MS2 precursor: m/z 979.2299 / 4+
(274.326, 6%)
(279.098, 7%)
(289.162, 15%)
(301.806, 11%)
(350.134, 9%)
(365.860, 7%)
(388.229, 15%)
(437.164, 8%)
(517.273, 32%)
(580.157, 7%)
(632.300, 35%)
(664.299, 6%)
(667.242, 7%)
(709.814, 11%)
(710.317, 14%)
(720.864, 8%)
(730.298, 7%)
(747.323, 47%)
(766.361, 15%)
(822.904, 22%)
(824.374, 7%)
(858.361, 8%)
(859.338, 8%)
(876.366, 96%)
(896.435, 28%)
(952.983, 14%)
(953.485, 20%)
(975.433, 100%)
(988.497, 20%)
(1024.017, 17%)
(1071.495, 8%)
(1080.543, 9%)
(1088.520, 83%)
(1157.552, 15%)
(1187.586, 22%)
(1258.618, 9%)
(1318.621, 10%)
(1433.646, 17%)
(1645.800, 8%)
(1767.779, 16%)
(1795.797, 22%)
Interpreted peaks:
y2 +NR	289.162
y3 +V	388.229
y4 +E	517.273
y5 +D	632.300
y6 +D	747.323
y7 +E	876.366
y8 +V	975.433
y9 +L	1088.520
y10 +V	1187.586
y11 +M	1318.621
y12 +D	1433.646
b9	1157.552
b11²⁺ +TC[Carbamidomethyl]	709.814
b12²⁺ +I	766.361
b13²⁺ +I	822.904
b14²⁺ +F	896.435
b15²⁺ +I	952.983
b16²⁺ +A	988.497
b17²⁺ +A	1024.017
b18²⁺ +L	1080.543
y6-NH3	730.298
y7-H2O	858.361
y7-NH3	859.338
y9-NH3	1071.495
YD internal	279.098
AYD internal	350.134
SAYD internal	437.164
b11²⁺ M+1	710.317
b15²⁺ M+1	953.485
Sequence: KWIHC[Carbamidomethyl]FEGVTC[Carbamidomethyl]IIFIAALSAYDMVLVEDDEVNR
Match confidence: 99%
PTMs: carbamidomethylation on C5 and carbamidomethylation on C11; Monoisotopic mass: 3912.8889 Da; Matched intensity: 86%; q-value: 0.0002; Precursor neutral mass: 3912.890 Da; Order not shown by the fragments: K1-V9, T10-C11, S19-Y21, N32-R33

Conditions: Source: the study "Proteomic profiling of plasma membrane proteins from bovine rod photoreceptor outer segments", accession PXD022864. The study covers Bos taurus and Mus musculus. Recorded for this sample: material: retina serial section; section number: 4. Protease used: trypsin. Fragmentation was carried out by HCD, with Q Exactive HF as the instrument.